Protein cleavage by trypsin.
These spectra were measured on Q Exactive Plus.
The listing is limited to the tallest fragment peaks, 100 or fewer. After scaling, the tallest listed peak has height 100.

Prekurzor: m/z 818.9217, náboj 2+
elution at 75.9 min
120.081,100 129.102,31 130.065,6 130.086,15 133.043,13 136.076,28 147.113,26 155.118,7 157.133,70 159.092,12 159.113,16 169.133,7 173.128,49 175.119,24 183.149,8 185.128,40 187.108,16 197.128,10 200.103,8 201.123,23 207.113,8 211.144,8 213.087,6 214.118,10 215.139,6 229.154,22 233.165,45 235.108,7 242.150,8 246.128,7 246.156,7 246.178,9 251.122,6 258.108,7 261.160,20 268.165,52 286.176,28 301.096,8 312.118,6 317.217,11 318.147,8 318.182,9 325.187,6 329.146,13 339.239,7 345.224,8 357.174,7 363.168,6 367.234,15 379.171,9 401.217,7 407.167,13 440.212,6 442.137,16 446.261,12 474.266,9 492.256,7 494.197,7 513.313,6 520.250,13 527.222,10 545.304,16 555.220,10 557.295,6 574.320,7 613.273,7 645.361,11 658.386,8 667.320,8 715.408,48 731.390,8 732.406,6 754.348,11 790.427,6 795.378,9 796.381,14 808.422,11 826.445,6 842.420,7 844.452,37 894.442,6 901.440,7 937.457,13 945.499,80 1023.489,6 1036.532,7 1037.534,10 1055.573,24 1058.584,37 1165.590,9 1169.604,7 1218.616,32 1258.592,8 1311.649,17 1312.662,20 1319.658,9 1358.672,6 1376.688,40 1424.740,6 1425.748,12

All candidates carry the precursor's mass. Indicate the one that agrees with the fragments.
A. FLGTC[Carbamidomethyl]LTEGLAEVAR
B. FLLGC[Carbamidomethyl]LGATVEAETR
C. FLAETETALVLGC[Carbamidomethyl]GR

A
Matched fragment ions of the b and y series: 15 for A, 3 for B and 3 for C.

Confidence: confident
Assignments:
* 120.08 = Imm-F
* 133.04 = Imm-C(cam)
* 175.12 = y1
* 233.17 = a2
* 242.15 = int(GLA)
* 246.16 = y2
* 261.16 = b2
* 318.18 = b3
* 345.22 = y3
* 401.22 = b4-H2O
* 474.27 = y4
* 545.30 = y5
* 658.39 = y6
* 715.41 = y7
* 826.45 = y8-H2O
* 844.45 = y8
* 945.50 = y9
* 1058.58 = y10
* 1218.62 = y11
* 1319.66 = y12
* 1358.67 = y13-H2O
* 1376.69 = y13